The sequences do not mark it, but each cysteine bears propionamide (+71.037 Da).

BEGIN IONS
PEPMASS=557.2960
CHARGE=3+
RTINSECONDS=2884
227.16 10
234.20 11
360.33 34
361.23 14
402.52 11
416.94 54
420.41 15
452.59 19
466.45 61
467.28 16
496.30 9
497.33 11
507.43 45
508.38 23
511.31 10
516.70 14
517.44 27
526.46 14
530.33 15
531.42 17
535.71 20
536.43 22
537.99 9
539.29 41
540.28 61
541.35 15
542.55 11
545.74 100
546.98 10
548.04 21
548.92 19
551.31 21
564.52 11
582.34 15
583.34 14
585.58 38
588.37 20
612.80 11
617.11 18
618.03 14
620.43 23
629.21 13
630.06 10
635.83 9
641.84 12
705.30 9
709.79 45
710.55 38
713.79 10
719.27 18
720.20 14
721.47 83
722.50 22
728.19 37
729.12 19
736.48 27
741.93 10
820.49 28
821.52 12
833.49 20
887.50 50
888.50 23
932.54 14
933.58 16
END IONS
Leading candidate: QDGSIVHLVTISGESK
Assignment confidence: high
Monoisotopic mass: 1668.8683 Da | Precursor error: -1.3 ppm | Matched intensity: 29% | Backbone bonds with an ion: 8 of 15 | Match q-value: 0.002 | Observed mass: 1668.866 Da
Ions assigned: 234.20 -> y2 +SK | 420.41 -> y4 +GE | 507.43 -> y5 +S | 620.43 -> y6 +I | 721.47 -> y7 +T | 820.49 -> y8 +V | 933.58 -> y9 +L | 585.58 -> y11++ +VH | 227.16 -> b2-NH3 | 416.94 -> b8-H2O++ | 466.45 -> b9-H2O++ | 582.34 -> b6-H2O or b11++ | 722.50 -> y7 M+1 | 821.52 -> y8 M+1

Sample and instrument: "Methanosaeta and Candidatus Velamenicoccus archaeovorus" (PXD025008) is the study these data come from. Sample conditions: run type: fraction series; organism: Methanosaeta and Candidatus Velamenicoccus archaeovorus (enrichment culture); material: cells; medium: methanogenic medium with limonene as carbon source; fraction: gel slice 01. Digestion of the proteins employed trypsin. Recorded with CID fragmentation (instrument: LTQ Orbitrap Velos). Fragment tolerance: 0.5 m/z.